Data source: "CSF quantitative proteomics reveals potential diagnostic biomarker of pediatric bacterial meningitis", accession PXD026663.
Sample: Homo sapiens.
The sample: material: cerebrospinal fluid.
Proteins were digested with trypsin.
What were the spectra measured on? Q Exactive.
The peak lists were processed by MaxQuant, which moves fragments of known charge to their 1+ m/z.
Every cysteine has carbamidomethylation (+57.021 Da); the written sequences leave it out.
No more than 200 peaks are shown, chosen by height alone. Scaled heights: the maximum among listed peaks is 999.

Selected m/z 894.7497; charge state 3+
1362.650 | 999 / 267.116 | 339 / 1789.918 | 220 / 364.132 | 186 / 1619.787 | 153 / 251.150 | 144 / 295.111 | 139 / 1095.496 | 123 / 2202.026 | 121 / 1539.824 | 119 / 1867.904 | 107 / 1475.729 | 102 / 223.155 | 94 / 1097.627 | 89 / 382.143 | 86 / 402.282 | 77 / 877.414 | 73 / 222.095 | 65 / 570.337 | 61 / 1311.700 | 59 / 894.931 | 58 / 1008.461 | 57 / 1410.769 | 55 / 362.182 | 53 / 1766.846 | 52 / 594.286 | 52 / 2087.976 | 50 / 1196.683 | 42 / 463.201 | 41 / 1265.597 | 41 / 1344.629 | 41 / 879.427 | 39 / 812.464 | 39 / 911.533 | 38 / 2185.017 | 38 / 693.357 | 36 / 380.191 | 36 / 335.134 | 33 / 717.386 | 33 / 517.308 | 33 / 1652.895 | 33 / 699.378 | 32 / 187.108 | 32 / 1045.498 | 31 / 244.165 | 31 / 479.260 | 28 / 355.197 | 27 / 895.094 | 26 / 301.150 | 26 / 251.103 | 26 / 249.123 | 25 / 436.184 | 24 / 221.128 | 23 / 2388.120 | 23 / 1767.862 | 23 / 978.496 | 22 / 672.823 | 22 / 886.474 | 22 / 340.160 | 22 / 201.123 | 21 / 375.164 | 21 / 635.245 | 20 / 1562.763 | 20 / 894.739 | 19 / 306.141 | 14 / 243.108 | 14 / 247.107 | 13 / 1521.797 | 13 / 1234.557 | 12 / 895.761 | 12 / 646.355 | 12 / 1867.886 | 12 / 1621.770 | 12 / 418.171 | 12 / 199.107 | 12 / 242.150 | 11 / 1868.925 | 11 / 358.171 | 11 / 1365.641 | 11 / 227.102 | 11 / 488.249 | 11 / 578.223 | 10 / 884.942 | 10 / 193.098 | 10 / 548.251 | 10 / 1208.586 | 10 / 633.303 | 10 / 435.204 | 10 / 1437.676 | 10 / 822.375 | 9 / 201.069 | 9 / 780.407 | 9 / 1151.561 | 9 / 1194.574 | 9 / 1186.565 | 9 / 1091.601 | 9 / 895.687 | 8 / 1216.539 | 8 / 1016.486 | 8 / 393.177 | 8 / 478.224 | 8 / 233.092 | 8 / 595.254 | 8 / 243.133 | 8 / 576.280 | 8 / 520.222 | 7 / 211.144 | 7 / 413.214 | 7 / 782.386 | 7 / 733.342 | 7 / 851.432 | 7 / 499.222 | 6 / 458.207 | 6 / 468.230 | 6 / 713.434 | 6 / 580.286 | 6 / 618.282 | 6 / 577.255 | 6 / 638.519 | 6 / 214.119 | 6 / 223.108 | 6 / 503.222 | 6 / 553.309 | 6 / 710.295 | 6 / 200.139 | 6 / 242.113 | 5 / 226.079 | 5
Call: MYSVNGYTFGSLPGLSMCAEDRVK
How sure: almost certain, 99%
Mods: only the fixed ones | Intensity explained: 63% | Source protein: Ceruloplasmin (CP, P00450) | Protein positions: 259-282
Peaks accounted for:
  187.108 internal-SV
  201.123 internal-SL
  211.144 internal-LP
  214.119 internal-VN
  221.128 internal-TF-CO
  223.108 internal-YS-CO
  233.092 internal-YS-H2O
  249.123 internal-TF
  251.103 internal-YS
  267.116 a2
  295.111 b2
  301.150 internal-SVN
  335.134 internal-NGY
  355.197 internal-GSLP
  358.171 internal-SVNG
  364.132 b3-H2O
  382.143 b3
  393.177 internal-TFGS
  402.282 y3
  436.184 internal-NGYT
  463.201 b4-H2O
  517.308 y4
  548.251 y9^2
  578.223 b5-NH3
  595.254 b5
  633.303 y11^2
  635.245 b6-NH3
  646.355 y5
  672.823 y12-H2O^2
  699.378 y6-H2O
  717.386 y6
  877.414 y7
  1008.461 y8
  1095.496 y9
  1194.574 y22^2
  1265.597 y11
  1344.629 y12-H2O
  1362.650 y12
  1475.729 y13
  1562.763 y14
  1619.787 y15
  1766.846 y16
  1767.862 y16+i
  1867.904 y17
  2087.976 y19
  2185.017 y20-NH3
  2202.026 y20
  2388.120 y22